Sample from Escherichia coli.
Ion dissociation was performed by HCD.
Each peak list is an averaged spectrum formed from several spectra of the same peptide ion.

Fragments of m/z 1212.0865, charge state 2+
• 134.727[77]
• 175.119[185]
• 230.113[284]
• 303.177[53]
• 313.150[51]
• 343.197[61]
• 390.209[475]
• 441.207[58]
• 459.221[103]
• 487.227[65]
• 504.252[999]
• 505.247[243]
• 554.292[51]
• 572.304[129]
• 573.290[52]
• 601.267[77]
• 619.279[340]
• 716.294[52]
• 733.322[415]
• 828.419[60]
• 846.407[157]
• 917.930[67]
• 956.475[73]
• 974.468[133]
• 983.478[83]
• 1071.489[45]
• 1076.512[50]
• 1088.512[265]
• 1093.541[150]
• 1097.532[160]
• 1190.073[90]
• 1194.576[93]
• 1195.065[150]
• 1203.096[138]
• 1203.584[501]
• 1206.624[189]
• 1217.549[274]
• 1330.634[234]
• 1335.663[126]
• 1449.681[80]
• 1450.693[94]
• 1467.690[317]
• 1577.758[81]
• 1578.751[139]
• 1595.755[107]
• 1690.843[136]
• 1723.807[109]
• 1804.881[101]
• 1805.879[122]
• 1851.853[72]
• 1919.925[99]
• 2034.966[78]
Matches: {"TQTQLQQQHLENQINN[Deamidated]NSQR": "75%", "TQTQLQQQHLENQINNN[Deamidated]SQR": "25%"}
Protein match: Uncharacterized protein YhhA (yhhA, P0ADX7)
Assignments (first sequence):
175.12,y1
230.11,b2
303.18,y2
313.15,b3-H2O
343.20,TQL internal
390.21,y3
441.21,b4-H2O
459.22,b4
487.23,y4-NH3
504.25,y4
505.25,y4 isotope
554.29,b5-H2O
572.30,b5
601.27,y5-H2O
619.28,y5
716.29,y6-NH3
733.32,y6
828.42,b7
846.41,y7
917.93,y15-NH3^2+
956.48,b8
974.47,y8
1071.49,y9-NH3
1076.51,b9-NH3
1088.51,y9
1093.54,b9
1097.53,y18^2+
1203.58,precursor-NH3^2+
1206.62,b10
1217.55,y10
1330.63,y11
1335.66,b11
1467.69,y12
1577.76,b13
1578.75,b13 isotope
1595.76,y13
1690.84,b14
1723.81,y14
1804.88,b15
1805.88,b15 isotope
1851.85,y15
1919.93,b16